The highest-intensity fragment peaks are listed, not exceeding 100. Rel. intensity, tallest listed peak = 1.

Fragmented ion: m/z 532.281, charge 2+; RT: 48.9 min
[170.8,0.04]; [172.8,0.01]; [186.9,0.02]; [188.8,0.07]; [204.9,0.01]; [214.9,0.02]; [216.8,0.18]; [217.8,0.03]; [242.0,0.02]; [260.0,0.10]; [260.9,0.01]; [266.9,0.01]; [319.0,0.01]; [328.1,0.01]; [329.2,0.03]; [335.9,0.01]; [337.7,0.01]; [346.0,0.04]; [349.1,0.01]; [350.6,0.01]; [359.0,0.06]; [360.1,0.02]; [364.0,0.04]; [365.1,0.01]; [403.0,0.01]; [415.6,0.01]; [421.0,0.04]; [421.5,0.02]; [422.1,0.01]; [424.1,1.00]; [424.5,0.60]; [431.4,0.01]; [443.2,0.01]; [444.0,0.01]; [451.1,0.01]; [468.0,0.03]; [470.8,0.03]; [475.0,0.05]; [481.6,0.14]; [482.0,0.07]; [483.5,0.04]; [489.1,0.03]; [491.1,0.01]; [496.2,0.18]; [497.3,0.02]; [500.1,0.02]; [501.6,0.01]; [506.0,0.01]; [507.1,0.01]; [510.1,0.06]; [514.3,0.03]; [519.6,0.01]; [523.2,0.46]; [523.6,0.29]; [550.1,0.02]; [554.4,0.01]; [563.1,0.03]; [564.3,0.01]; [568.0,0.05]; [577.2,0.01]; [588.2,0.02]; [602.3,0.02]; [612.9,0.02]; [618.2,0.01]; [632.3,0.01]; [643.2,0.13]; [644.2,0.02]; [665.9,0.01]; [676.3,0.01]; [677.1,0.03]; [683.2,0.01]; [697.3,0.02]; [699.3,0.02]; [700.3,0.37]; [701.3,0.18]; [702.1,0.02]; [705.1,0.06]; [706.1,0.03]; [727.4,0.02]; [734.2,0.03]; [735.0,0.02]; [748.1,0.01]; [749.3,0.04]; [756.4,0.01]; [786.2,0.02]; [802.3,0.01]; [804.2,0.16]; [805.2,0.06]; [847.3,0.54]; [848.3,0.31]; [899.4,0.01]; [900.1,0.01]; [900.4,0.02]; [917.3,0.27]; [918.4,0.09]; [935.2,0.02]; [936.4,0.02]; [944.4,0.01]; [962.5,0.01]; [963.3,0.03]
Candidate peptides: {"TDFGFHVIK": "secure, 99%"}
Chemical formula: C51H74N12O13
Calculated mass: 1062.5498 Da
Backbone bonds with an ion: 8 of 8
Precursor neutral mass: 1062.547 Da
Matched peaks: 260.0 is y2, 359.0 is y3, 496.2 is y4, 643.2 is y5, 700.3 is y6, 847.3 is y7, 424.1 is y7++, 481.6 is y8++, 216.8 is b2, 364.0 is b3, 421.0 is b4, 568.0 is b5, 705.1 is b6, 804.2 is b7, 917.3 is b8, 242.0 is y2-H2O, 346.0 is b3-H2O, 677.1 is a6, 523.2 is prec-H2O++, 365.1 is b3 isotope, 497.3 is y4 isotope, 644.2 is y5 isotope, 701.3 is y6 isotope, 706.1 is b6 isotope, 805.2 is b7 isotope, 848.3 is y7 isotope, 918.4 is b8 isotope

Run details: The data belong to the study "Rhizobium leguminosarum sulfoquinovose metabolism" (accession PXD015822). The analysed material came from Rhizobium cf. leguminosarum. The sample: material: whole cell lysate; treatment: sulfoquinovose. The digest was prepared with trypsin. Instrument: LTQ Orbitrap Elite; fragmentation: CID. Fragment m/z values are accurate only to about 0.5.